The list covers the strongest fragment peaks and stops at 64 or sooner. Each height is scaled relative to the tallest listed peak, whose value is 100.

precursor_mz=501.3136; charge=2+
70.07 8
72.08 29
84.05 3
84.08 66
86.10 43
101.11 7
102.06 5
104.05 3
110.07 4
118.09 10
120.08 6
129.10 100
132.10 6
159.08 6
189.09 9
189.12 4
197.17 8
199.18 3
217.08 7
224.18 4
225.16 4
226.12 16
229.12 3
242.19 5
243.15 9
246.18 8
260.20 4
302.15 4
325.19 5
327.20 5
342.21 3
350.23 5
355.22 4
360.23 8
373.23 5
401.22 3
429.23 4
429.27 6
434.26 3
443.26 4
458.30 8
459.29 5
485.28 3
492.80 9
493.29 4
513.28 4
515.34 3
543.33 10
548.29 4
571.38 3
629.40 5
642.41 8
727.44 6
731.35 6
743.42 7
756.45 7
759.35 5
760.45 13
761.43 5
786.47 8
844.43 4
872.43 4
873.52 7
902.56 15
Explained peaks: [(118.09, "y1 +V"), (246.18, "y2 +K"), (360.23, "y3 +N"), (459.29, "y4 +V"), (629.40, "y6 +GI"), (760.45, "y7 +M"), (873.52, "y8 +L"), (242.19, "b2 +KL"), (373.23, "b3 +M"), (543.33, "b5 +GI"), (642.41, "b6 +V"), (756.45, "b7 +N"), (743.42, "y7-NH3"), (224.18, "b2-H2O"), (225.16, "b2-NH3"), (355.22, "b3-H2O"), (434.26, "b8-NH3^2+"), (101.11, "a1"), (515.34, "a5"), (492.80, "prec-NH3^2+"), (302.15, "internal-LMG"), (327.20, "internal-IVN"), (401.22, "internal-MGIV"), (72.08, "imm V"), (84.08, "imm K-NH3"), (86.10, "imm L/I"), (104.05, "imm M")]
Peptide candidates:
1. KLMGIVNKV (0.99)
Molecular formula: C45H84N12O11S | Monoisotopic mass: 1000.6103 Da | Protein's organism: Homo sapiens

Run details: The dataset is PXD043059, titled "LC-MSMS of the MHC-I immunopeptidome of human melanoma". Origin (species): Homo sapiens. Sample details: extract: MHC class I immunoprecipitated peptides. Note that the peptides were measured with no protease digestion. The instrument was orbitrap.